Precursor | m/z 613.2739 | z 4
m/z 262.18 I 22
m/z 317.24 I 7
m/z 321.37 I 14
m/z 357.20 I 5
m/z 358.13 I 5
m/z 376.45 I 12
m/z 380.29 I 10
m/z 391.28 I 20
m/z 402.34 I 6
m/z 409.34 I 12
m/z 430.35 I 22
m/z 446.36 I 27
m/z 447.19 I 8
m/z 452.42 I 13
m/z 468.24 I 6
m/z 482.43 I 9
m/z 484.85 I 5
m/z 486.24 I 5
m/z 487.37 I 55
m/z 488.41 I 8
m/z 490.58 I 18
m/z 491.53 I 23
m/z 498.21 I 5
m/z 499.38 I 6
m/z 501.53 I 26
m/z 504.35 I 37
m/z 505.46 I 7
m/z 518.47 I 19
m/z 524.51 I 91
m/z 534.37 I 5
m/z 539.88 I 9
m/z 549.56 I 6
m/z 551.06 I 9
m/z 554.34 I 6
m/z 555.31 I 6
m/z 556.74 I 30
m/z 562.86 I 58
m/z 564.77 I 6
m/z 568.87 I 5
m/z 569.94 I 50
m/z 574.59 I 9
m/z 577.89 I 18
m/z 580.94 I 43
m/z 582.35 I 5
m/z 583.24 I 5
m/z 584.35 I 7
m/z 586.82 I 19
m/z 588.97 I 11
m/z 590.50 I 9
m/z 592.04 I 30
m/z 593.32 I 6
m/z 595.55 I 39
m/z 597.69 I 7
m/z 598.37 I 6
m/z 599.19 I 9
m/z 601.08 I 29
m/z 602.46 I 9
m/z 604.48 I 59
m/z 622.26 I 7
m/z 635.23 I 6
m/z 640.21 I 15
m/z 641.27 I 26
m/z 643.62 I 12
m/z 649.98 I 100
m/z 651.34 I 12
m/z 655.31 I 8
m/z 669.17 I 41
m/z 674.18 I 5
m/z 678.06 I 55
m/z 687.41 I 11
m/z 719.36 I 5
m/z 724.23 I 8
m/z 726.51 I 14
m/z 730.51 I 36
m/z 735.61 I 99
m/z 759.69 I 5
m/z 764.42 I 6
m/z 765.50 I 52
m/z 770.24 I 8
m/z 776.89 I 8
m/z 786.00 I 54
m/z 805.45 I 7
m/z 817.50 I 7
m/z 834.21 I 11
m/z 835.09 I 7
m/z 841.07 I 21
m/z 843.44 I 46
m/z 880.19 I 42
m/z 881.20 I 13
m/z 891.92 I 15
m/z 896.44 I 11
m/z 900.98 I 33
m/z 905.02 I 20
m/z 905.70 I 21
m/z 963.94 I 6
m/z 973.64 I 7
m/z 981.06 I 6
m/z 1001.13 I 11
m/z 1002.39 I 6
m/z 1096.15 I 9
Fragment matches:
ion	m/z
y12++	735.61
y13+++	524.51
b9-H2O++ or y10-H2O++	604.48
y14+++	562.86
b3	487.37
y11++	678.06
y13++	786.00
b5	765.50
y9++	569.94
y14++	843.44
y4	504.35
b17+++	730.51
y15++	900.98
y15+++	601.08
y5	641.27
y8++	501.53
y2	262.18
b2	430.35
b14++	905.70
b13++	841.07
y3	391.28
y5++	321.37
y11+++	452.42
b14-H2O++	896.44
y9+++	380.29
y6	770.24
b3 isotope	488.41
b12++	805.45
y4 isotope	505.46
b1	317.24
a2	402.34
y4-H2O	486.24
Possible peptides:
* [+229.1629]-SIGYDDTDESHC[+57.0215]AEHIESR (near certain)
Mods: a TMT 6/10/11-plex tag on the N-terminus and carbamidomethylation on C12
Monoisotopic mass: 2449.0655 Da
Mass error: +0.4 ppm
Bonds covered: 16 of 18
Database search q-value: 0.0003
Taxon: Homo sapiens
Residues the ladder does not order: E9-S10, S18-R19

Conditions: The sample was prepared from Homo sapiens. Sample conditions: run type: fraction series; material: hiPSC-derived pancreatic endocrine cells and adult pancreatic islets (mixed in TMT pool); extract: basic pH reversed-phase peptide fraction. Proteins were subjected to digestion with trypsin. Fragment spectra were generated by CID and measured on Orbitrap Fusion. Expect fragment mass errors of up to 0.5 m/z.